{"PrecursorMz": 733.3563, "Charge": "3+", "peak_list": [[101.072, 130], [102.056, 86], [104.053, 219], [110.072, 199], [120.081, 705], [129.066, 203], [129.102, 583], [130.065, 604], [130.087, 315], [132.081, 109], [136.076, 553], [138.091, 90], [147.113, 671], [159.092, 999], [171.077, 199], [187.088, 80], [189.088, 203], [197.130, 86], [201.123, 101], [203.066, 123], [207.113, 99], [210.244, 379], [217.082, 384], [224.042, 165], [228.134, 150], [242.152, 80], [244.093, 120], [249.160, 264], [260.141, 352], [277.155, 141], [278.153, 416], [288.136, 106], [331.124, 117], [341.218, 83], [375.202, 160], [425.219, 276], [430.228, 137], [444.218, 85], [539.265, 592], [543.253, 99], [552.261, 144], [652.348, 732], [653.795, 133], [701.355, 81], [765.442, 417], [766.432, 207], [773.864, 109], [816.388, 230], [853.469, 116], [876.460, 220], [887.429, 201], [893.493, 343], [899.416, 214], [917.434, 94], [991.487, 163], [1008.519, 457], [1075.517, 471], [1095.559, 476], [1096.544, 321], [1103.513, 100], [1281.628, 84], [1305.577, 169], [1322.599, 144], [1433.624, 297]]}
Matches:
#1 TN(deam)GKREETWSDQILNFMK (secure)
Formula: C95H148N26O32S
Theoretical neutral mass: 2197.0474 Da
Precursor error: -0.1 ppm
Matched intensity: 73%
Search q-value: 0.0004
From protein: FMN reductase (NADPH) (nfrA1, P39605)
Measured neutral mass: 2197.047 Da
Residues the ladder does not order: T1-N2, G3-E7
Fragment matches: {"y1": 147.11, "y2": 278.15, "y3": 425.22, "y4": 539.27, "y5": 652.35, "y6": 765.44, "y7": 893.49, "y8": 1008.52, "y9": 1095.56, "y10": 1281.63, "y16^2+": 991.49, "b2": 217.08, "b7": 816.39, "b8": 917.43, "b9": 1103.51, "b9^2+": 552.26, "b11": 1305.58, "b12": 1433.62, "b13^2+": 773.86, "b15^2+": 887.43, "y1-H2O": 129.10, "y1-NH3": 130.09, "y2-H2O": 260.14, "y7-NH3": 876.46, "b8-H2O": 899.42, "b9-H2O^2+": 543.25, "a2": 189.09, "a9": 1075.52, "internal SD": 203.07, "internal LN": 228.13, "internal QI": 242.15, "internal DQ": 244.09, "internal TW": 288.14, "internal SDQ": 331.12, "internal ILN": 341.22, "internal LNF": 375.20, "immonium Q": 101.07, "immonium E": 102.06, "immonium M": 104.05, "immonium F": 120.08, "immonium W": 159.09}

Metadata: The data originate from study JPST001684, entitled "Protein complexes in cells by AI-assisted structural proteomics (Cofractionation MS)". Species sampled: Bacillus subtilis subsp. subtilis str. 168. Conditions of this sample: strain: 168. Protein digestion was performed with trypsin. Spectra from Q Exactive.